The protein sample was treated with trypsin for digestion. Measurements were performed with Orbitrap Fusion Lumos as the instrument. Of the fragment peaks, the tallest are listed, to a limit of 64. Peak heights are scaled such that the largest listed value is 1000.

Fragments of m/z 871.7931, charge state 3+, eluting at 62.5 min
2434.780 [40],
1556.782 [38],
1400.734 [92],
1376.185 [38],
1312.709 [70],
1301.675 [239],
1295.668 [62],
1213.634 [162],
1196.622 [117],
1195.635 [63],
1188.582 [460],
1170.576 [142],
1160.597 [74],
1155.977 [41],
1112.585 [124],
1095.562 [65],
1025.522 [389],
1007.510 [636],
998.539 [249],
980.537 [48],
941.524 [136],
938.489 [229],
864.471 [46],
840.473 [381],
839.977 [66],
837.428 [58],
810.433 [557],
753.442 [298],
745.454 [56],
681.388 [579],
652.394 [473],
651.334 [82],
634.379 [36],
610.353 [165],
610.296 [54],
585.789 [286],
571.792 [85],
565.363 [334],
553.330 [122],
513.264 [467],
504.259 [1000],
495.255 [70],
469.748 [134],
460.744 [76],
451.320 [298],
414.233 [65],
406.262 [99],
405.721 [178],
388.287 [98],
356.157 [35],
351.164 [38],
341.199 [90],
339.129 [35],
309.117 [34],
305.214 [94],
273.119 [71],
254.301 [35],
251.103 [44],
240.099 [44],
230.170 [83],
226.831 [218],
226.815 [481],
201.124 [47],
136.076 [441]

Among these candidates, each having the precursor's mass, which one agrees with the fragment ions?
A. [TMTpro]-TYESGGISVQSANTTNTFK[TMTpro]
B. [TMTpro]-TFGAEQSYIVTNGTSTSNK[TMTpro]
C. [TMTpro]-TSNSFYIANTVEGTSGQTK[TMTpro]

B, namely [TMTpro]-TFGAEQSYIVTNGTSTSNK[TMTpro]. Matched fragment ions of the b and y series: 2 for A, 20 for B and 2 for C.

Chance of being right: 0.99
Assigned peaks:
m/z 136.076: immonium Y
m/z 201.124: int VT
m/z 251.103: int SY
m/z 273.119: int TNG
m/z 305.214: tag ion
m/z 406.262: b1
m/z 451.320: y1
m/z 553.330: b2
m/z 565.363: y2
m/z 610.353: b3
m/z 634.379: y3-H2O
m/z 652.394: y3
m/z 681.388: b4
m/z 753.442: y4
m/z 810.433: b5
m/z 840.473: y5
m/z 938.489: b6
m/z 941.524: y6
m/z 980.537: y7-H2O
m/z 998.539: y7
m/z 1007.510: b7-H2O
m/z 1025.522: b7
m/z 1095.562: y8-NH3
m/z 1112.585: y8
m/z 1160.597: a8
m/z 1170.576: b8-H2O
m/z 1188.582: b8
m/z 1195.635: y9-H2O
m/z 1213.634: y9
m/z 1295.668: y10-NH3
m/z 1301.675: b9
m/z 1312.709: y10
m/z 1400.734: b10